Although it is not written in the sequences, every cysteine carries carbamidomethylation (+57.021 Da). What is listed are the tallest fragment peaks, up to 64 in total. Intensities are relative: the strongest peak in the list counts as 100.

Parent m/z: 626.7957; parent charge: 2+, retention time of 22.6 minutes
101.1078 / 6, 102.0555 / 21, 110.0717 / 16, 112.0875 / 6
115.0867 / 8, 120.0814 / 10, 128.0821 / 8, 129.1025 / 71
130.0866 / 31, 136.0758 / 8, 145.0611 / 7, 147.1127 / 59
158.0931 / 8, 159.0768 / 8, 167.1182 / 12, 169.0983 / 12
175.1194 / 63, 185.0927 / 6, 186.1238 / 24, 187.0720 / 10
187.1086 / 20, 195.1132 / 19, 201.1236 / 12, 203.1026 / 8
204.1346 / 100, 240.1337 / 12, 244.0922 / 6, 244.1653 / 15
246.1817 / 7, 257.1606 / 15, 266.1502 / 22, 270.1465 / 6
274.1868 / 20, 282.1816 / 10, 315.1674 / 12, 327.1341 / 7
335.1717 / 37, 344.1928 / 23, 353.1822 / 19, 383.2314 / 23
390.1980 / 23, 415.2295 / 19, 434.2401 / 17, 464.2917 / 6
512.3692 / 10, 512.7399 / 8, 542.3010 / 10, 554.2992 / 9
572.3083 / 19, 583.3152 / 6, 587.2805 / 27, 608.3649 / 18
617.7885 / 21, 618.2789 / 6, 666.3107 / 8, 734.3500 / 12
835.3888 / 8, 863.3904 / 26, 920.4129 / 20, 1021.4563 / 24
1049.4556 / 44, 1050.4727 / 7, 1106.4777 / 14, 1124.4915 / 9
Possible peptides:
#1 VERSDFEGEGK [0.99]
PTMs: none; Theoretical neutral mass: 1251.5731 Da; Intensity explained: 53%; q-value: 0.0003; Protein match: Nucleoside hydrolase (Y43F8C.13, Q9XWN7); Residues: 102-112; Observed mass: 1251.577 Da
Labelled peaks:
101.1078: imm K
102.0555: imm E
112.0875: imm R-NH3
120.0814: imm F
129.1025: y1-H2O
130.0866: y1-NH3
147.1127: y1
186.1238: y2-H2O
187.1086: y2-NH3
201.1236: a2
204.1346: y2
244.0922: int GEG
315.1674: y3-H2O
390.1980: y4
512.7399: y9²⁺
587.2805: b5
617.7885: p-H2O²⁺
618.2789: p-NH3²⁺
666.3107: y6
734.3500: b6
863.3904: b7
920.4129: b8
1021.4563: a9
1049.4556: b9
1106.4777: b10

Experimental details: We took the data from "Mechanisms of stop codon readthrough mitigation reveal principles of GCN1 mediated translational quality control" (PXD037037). Organisms in this study: Caenorhabditis elegans and Homo sapiens. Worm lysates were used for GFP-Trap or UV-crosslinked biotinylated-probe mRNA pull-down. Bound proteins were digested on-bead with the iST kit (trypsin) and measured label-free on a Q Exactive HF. The proteins underwent trypsin digestion. Spectra from Q Exactive HF, fragmentation method HCD.